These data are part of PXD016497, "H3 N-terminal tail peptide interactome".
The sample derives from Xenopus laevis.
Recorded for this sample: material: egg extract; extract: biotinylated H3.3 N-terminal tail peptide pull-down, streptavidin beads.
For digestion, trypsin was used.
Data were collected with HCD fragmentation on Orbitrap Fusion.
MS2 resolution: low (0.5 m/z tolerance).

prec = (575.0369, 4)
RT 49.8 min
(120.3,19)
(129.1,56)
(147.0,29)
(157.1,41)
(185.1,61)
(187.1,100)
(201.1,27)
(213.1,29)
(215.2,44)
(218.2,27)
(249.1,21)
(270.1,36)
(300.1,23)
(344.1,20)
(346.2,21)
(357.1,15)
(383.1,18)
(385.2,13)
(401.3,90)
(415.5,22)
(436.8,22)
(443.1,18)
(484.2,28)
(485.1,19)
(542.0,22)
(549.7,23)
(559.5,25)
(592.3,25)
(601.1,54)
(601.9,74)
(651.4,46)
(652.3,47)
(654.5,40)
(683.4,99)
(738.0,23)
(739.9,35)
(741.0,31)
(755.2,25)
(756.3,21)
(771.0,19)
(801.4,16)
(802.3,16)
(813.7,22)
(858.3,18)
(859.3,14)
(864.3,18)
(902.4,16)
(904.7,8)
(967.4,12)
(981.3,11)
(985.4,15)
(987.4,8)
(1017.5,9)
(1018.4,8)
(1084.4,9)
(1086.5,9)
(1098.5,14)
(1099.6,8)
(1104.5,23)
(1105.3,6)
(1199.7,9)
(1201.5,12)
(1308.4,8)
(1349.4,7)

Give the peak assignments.
* 147.0 = y1
* 858.3 = y8
* 1308.4 = y12
* 683.4 = y13^2
* 739.9 = y14^2
* 813.7 = y15^2
* 864.3 = y16^2
* 185.1 = b2
* 385.2 = b4
* 1086.5 = b11
* 1201.5 = b12
* 601.1 = b12^2
* 652.3 = b13^2
* 129.1 = y1-H2O
* 801.4 = b8-H2O
* 592.3 = b12-H2O^2
* 157.1 = a2
* 120.3 = Imm-F

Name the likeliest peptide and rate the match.
LAAESVTFIGPDTHAIHAM[Oxidation]GDK
Posterior probability: 99%